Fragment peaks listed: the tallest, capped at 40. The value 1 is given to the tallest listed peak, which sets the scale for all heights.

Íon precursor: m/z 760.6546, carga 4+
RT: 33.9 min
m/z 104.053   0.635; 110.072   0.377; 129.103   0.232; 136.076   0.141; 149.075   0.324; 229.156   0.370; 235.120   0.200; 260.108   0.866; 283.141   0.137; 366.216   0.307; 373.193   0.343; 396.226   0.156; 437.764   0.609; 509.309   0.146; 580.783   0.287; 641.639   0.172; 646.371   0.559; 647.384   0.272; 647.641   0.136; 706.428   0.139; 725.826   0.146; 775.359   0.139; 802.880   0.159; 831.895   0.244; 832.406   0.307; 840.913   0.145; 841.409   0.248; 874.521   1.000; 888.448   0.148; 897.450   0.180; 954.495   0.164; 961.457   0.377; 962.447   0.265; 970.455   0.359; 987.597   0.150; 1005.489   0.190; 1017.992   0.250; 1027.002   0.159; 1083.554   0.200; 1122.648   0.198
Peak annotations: [(104.05, "imm. M"), (110.07, "imm. H"), (136.08, "imm. Y"), (229.16, "y(2)"), (235.12, "int. PH"), (260.11, "b(2)"), (283.14, "int. PAN"), (366.22, "y(3)"), (373.19, "b(3)"), (396.23, "int. IPAN"), (437.76, "y(8)++"), (509.31, "int. PANLI"), (646.37, "int. PANLIH"), (706.43, "y(6)"), (802.88, "b(14)++"), (874.52, "y(8)"), (961.46, "b(17)-H2O++"), (987.60, "y(9)"), (1017.99, "b(18)-H2O++"), (1027.00, "b(18)++")]
Suggested sequence: MQLVNEAPSDREPHYATIIPANLIHPL (fairly high, 90%)
Mods: none; Chemical formula: C136H215N37O40S; Error: +8.1 ppm; Matched intensity: 62%; Organism: Acididesulfobacillus acetoxydans; Cleavage: one end was not made by the enzyme

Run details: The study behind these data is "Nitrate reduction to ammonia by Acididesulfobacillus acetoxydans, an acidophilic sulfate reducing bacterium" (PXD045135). Sample origin: Acididesulfobacillus acetoxydans. Sample conditions: strain: DSM 29876; material: cells; medium: anoxic basal medium with glycerol and yeast extract; time: mid-exponential phase; treatment: nitrate as electron acceptor (20 mM nitrate). Enzyme: trypsin. Fragment spectra were generated by HCD and measured on Orbitrap Exploris 480.